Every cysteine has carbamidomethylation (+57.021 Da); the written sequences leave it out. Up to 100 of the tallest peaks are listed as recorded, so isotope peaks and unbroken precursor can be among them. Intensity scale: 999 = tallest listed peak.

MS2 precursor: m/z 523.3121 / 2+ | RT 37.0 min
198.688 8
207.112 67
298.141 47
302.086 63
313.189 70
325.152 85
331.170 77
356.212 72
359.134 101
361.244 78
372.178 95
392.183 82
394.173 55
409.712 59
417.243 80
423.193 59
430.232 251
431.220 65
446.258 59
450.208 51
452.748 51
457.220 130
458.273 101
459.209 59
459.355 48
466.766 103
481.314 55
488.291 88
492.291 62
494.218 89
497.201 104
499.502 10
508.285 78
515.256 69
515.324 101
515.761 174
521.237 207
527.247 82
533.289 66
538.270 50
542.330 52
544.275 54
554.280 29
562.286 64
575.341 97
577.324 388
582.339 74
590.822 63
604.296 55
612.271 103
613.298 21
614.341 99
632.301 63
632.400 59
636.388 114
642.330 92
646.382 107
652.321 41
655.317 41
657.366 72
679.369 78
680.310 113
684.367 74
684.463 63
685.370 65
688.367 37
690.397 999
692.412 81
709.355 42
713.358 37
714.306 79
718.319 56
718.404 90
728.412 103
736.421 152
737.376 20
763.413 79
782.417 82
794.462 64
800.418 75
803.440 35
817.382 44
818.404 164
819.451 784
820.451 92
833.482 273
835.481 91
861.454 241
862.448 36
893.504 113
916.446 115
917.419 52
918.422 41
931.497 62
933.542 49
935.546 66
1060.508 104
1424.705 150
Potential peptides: {"ILELSEITK": "almost certain, 98%"}
Elemental formula: C47H84N10O16
Error: +2.8 ppm
Source protein: Uncharacterized protein (SAMN05444388_103265, A0A1M5L0B6)
Location: 348-356
Precursor neutral mass: 1044.610 Da
Ion assignments: 356.212 -> b3, 361.244 -> y3, 459.209 -> int(ELSE), 466.766 -> y8(2+), 577.324 -> y5, 690.397 -> y6, 819.451 -> y7, 820.451 -> y7 13C

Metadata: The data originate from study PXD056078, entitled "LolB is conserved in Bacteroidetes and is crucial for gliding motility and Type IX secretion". The origin of the sample is Flavobacterium johnsoniae. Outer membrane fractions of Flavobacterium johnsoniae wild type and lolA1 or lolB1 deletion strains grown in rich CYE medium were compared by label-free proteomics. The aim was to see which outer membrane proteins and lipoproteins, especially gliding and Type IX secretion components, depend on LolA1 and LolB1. Digestion protease: trypsin. The measurements were made on timsTOF Pro.